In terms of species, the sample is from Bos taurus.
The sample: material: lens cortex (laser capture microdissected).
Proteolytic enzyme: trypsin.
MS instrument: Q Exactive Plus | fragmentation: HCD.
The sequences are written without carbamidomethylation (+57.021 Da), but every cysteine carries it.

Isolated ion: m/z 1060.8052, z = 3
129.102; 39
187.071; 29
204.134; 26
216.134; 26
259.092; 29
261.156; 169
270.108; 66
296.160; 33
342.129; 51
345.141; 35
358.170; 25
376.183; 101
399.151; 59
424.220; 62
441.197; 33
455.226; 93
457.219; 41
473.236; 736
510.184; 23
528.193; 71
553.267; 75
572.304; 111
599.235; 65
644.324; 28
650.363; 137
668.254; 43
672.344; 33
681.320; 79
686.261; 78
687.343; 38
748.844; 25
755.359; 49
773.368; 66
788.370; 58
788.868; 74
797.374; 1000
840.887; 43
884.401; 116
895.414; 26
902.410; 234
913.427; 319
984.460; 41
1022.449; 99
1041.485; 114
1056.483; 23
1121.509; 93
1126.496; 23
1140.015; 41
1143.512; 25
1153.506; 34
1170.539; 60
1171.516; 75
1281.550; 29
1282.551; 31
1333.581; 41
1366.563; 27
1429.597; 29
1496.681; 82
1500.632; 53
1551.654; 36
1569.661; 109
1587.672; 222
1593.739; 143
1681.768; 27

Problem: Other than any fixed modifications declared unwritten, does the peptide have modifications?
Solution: Negative.

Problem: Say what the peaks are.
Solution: y(2) +GK = 204.134; y(3) +G = 261.156; y(4) +D = 376.183; y(5) +P = 473.236; y(6) +V = 572.304; y(9) +PED = 913.427; y(9)^2 = 457.219; y(10) +A = 984.460; y(11) +G = 1041.485; y(12) +E = 1170.539; y(15) +PTQ = 1496.681; y(15)^2 = 748.844; y(16) +P = 1593.739; y(16)^2 = 797.374; y(17)^2 +S = 840.887; b(2) +EE = 259.092; b(7) = 773.368; b(8) +E = 902.410; b(10) +PG = 1056.483; b(11) +D = 1171.516; b(13) +EE = 1429.597; b(14) +A = 1500.632; b(15) +S = 1587.672; y(1)-H2O = 129.102; y(4)-H2O = 358.170; y(5)-H2O = 455.226; y(9)-H2O = 895.414; y(13)-NH3 = 1281.550; y(16)-H2O^2 = 788.370; y(16)-NH3^2 = 788.868; b(7)-H2O = 755.359; b(8)-H2O = 884.401; b(11)-H2O = 1153.506; b(12)-H2O = 1282.551; b(15)-H2O = 1569.661; a(11) = 1143.512; internal EG = 187.071; internal SK = 216.134; internal PGD = 270.108; internal PPT = 296.160; internal PED = 342.129; internal EPGD = 399.151; internal PPTQ = 424.220; internal PEDV = 441.197; internal PGDEE = 528.193; internal PGDEEA = 599.235

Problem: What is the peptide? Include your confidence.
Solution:
1. EEGESKLEPGDEEASPPTQEGAPEDVPDGGK	99%